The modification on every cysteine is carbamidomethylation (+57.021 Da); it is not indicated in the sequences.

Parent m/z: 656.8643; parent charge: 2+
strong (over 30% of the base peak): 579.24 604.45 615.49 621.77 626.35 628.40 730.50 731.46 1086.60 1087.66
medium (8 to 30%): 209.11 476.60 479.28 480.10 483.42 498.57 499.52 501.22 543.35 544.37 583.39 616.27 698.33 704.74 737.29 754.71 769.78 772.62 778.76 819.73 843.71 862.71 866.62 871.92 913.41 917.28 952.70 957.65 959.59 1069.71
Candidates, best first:
1) (ac)-LAENIDAQLKR - 0.85
2) other - 0.15
Theoretical neutral mass: 1311.7147 Da | Error: -0.5 ppm | Share of listed intensity explained: 50% | Bond coverage: 7 of 10 | Protein match: Nuclear pore glycoprotein p62 (NUP62, P37198) | Residues: 436-446 | Taxon: Homo sapiens | Observed mass: 1311.714 Da | Order not shown by the fragments: Q8-R11
Labelled peaks:
m/z 209.11: b2-H2O
m/z 479.28: y8++
m/z 544.37: y4
m/z 579.24: y10++
m/z 583.39: b5
m/z 615.49: y5
m/z 698.33: b6
m/z 730.50: y6
m/z 731.46: y6 M+1
m/z 843.71: y7
m/z 957.65: y8
m/z 1069.71: y9-NH3
m/z 1086.60: y9
m/z 1087.66: y9 M+1

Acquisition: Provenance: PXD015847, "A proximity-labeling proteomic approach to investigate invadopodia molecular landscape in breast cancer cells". The material is from Homo sapiens. The sample: strain: MDA-MB-231; material: cells; extract: avidin pulldown of biotinylated proteins. Cleavage enzyme: trypsin. MS instrument: LTQ Orbitrap Velos. Fragments were measured at unit resolution, so match them within 0.5 m/z.